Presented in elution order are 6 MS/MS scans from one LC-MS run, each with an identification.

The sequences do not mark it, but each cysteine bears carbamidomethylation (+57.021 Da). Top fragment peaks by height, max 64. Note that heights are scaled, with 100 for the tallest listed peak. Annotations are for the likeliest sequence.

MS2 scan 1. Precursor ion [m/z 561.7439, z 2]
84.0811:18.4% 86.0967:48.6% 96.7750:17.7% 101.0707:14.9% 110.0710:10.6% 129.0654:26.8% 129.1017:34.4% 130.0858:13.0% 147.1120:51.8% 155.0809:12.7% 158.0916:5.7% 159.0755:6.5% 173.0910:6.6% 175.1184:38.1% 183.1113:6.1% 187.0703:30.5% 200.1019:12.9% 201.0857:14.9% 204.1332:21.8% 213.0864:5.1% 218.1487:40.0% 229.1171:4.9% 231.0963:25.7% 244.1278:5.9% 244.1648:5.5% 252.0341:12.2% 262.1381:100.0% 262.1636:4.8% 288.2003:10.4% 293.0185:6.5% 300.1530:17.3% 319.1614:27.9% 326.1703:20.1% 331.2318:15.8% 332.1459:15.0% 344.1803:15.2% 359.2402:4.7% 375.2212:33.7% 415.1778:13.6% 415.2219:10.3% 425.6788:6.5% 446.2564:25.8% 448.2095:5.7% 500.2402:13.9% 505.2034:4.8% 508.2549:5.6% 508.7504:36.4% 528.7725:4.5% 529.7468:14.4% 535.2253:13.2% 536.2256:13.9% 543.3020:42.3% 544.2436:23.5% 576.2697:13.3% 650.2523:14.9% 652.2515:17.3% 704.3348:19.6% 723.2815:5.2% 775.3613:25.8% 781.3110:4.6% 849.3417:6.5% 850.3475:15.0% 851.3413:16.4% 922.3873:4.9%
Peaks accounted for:
* 175.1184 = y1+ +R
* 448.2095 = y4+ +EGS
* 576.2697 = y5+ +Q
* 704.3348 = y6+ +Q
* 775.3613 = y7+ +A
* 922.3873 = y8+ +M[+15.9949]
* 201.0857 = b2+ +AE
* 158.0916 = y1-NH3+
* 173.0910 = a2+
* 529.7468 = precursor-CH4SO++
* 101.0707 = immonium Q
Candidate: AEM[+15.9949]AQQEGSR
Probability: 90%

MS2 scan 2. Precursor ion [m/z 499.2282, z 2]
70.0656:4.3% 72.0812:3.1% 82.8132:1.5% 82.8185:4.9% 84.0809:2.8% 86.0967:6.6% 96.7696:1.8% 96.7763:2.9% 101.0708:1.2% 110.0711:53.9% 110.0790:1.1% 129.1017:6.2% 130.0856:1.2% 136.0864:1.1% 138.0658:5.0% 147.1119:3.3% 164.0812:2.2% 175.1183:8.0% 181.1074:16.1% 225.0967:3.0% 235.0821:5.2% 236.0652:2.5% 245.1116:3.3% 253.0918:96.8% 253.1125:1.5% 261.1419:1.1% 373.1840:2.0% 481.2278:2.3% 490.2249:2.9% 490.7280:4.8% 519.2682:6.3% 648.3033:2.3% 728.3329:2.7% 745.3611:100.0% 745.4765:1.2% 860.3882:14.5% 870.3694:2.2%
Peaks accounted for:
* 175.1183 = y1+ +R
* 519.2682 = y4+ +ACL
* 648.3033 = y5+ +E
* 745.3611 = y6+ +P
* 373.1840 = y6++
* 860.3882 = y7+ +D
* 253.0918 = b2+ +HD
* 728.3329 = y6-NH3+
* 235.0821 = b2-H2O+
* 225.0967 = a2+
* 490.2249 = precursor-H2O++
* 70.0656 = immonium P
* 86.0967 = immonium L/I
* 110.0711 = immonium H
Candidate: HDPEACLR
Probability: 99%

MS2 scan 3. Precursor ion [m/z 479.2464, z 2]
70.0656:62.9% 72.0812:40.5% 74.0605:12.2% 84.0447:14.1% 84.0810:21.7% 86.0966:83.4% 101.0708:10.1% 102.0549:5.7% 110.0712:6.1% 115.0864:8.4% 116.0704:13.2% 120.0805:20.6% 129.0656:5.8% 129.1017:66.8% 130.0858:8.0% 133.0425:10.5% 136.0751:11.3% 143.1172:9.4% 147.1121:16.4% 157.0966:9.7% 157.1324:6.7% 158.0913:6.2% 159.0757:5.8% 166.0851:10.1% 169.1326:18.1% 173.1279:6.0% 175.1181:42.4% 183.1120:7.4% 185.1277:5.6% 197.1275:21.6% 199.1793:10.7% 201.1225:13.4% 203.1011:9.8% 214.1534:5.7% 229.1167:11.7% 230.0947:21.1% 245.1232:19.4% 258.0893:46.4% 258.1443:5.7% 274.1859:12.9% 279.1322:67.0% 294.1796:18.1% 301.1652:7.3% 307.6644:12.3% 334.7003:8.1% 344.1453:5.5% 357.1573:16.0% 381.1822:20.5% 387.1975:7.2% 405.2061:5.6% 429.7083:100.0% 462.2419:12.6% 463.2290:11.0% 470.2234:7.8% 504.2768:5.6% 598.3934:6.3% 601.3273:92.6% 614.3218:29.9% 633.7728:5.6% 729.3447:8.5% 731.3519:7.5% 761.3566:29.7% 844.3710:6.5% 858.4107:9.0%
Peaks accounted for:
* 175.1181 = y1+ +R
* 405.2061 = y3+ +TE
* 504.2768 = y4+ +V
* 601.3273 = y5+ +P
* 301.1652 = y5++
* 761.3566 = y6+ +C
* 381.1822 = y6++
* 858.4107 = y7+ +P
* 429.7083 = y7++
* 197.1275 = b2+ +VP
* 357.1573 = b3+ +C
* 158.0913 = y1-NH3+
* 387.1975 = y3-H2O+
* 169.1326 = a2+
* 70.0656 = immonium P
* 72.0812 = immonium V
* 74.0605 = immonium T
* 84.0447 = immonium E-H2O
* 102.0549 = immonium E
* 133.0425 = immonium C(cam)
Candidate: VPCPVTER
Probability: 99%

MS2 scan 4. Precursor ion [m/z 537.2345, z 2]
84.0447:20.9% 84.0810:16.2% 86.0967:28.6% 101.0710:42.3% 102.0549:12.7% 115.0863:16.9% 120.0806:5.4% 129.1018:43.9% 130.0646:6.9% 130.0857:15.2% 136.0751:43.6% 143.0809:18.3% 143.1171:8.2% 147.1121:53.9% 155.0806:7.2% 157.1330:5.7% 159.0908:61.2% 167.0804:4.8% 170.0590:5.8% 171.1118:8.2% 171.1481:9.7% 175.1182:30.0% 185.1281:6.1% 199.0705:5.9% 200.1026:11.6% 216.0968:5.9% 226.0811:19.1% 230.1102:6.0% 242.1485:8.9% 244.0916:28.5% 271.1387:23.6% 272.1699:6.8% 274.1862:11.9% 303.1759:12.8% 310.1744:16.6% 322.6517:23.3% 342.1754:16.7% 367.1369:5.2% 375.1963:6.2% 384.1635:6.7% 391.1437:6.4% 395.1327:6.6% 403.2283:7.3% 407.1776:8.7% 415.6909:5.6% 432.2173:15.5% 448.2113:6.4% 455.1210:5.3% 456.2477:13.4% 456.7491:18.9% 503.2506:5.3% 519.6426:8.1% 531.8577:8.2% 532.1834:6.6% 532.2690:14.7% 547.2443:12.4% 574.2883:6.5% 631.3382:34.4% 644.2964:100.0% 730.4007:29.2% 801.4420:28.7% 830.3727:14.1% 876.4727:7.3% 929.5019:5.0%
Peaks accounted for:
* 175.1182 = y1+ +R
* 303.1759 = y2+ +Q
* 432.2173 = y3+ +E
* 547.2443 = y4+ +D
* 644.2964 = y5+ +P
* 322.6517 = y5++
* 830.3727 = y6+ +W
* 415.6909 = y6++
* 244.0916 = b2+ +EN
* 407.1776 = y6-NH3++
* 226.0811 = b2-H2O+
* 102.0549 = a1+
* 216.0968 = a2+
* 84.0447 = immonium E-H2O
* 101.0710 = immonium Q
* 159.0908 = immonium W
Candidate: ENWPDEQR
Probability: 99%

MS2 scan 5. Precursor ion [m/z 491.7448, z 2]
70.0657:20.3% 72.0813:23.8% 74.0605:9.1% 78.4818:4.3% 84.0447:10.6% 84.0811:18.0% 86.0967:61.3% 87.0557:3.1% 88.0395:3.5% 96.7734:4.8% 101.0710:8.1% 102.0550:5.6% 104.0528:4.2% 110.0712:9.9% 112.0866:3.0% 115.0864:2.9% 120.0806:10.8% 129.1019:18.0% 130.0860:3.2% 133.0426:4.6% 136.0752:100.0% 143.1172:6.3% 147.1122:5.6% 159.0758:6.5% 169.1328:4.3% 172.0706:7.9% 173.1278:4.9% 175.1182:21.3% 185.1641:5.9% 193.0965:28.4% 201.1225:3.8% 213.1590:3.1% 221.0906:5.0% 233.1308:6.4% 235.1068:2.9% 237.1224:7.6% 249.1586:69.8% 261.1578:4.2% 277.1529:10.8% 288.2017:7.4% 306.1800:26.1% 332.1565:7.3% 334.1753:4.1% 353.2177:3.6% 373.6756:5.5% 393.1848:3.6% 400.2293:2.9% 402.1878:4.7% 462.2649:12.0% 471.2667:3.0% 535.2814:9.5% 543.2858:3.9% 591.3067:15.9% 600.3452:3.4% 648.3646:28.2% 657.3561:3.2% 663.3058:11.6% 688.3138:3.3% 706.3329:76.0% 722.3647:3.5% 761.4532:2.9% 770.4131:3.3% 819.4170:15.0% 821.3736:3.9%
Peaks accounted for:
* 175.1182 = y1+ +R
* 288.2017 = y2+ +L
* 462.2649 = y4+ +SS
* 591.3067 = y5+ +E
* 706.3329 = y6+ +D
* 819.4170 = y7+ +L
* 277.1529 = b2+ +YL
* 249.1586 = a2+
* 173.1278 = int SL-CO
* 201.1225 = int SL
* 84.0447 = immonium E-H2O
* 86.0967 = immonium L/I
* 88.0395 = immonium D
* 102.0550 = immonium E
* 112.0866 = immonium R-NH3
* 136.0752 = immonium Y
Candidate: YLDESSLR
Probability: 99%

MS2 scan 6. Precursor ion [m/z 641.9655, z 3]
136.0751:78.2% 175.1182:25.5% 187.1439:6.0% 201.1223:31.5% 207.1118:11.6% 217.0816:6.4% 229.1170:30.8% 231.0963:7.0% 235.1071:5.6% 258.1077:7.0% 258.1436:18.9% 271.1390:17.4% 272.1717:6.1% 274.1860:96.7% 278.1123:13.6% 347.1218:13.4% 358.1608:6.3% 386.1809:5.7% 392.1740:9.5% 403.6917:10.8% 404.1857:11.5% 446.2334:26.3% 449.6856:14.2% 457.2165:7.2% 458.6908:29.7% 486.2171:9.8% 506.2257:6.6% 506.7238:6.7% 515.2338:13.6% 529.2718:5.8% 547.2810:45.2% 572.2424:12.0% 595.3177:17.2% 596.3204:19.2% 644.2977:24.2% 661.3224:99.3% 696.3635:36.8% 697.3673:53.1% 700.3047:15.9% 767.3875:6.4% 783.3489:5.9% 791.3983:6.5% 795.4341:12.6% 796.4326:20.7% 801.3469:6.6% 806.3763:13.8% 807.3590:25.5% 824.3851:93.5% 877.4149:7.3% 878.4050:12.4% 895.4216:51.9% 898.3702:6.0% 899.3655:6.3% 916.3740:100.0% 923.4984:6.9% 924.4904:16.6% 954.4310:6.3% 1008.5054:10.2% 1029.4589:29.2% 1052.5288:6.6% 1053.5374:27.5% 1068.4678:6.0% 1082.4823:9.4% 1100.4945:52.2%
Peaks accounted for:
* 175.1182 = y1+ +R
* 274.1860 = y2+ +V
* 446.2334 = y4+ +GD
* 547.2810 = y5+ +T
* 661.3224 = y6+ +N
* 824.3851 = y7+ +Y
* 895.4216 = y8+ +A
* 1008.5054 = y9+ +L
* 386.1809 = b3+ +FTH
* 457.2165 = b4+ +A
* 572.2424 = b5+ +D
* 700.3047 = b6+ +Q
* 801.3469 = b7+ +T
* 916.3740 = b8+ +D
* 458.6908 = b8++
* 1029.4589 = b9+ +L
* 515.2338 = b9++
* 1100.4945 = b10+ +A
* 529.2718 = y5-H2O+
* 644.2977 = y6-NH3+
* 806.3763 = y7-H2O+
* 807.3590 = y7-NH3+
* 403.6917 = y7-H2O++
* 404.1857 = y7-NH3++
* 877.4149 = y8-H2O+
* 392.1740 = b7-H2O++
* 898.3702 = b8-H2O+
* 449.6856 = b8-H2O++
* 506.2257 = b9-H2O++
* 506.7238 = b9-NH3++
* 1082.4823 = b10-H2O+
* 207.1118 = int AY-CO
* 217.0816 = int TD
* 235.1071 = int AY
* 278.1123 = int YN
* 136.0751 = immonium Y
* 899.3655 = b8-H2O+ iso1
Candidate: FTHADQTDLAYNTGDVR
Probability: 99%
Probable second peptide in the scan: VEEQVTGSYLR, 2+, precursor 640.83. Ions: b2+ 229.1170, b3+ 358.1608, b4+ 486.2171, y5+ 595.3177, y6+ 696.3635, y7+ 795.4341, y9+ 1052.5288

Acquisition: Sample details: organism: Synechococcus; treatment: cyanophage infection. The proteins were cleaved with trypsin. Measured on Q Exactive (HCD).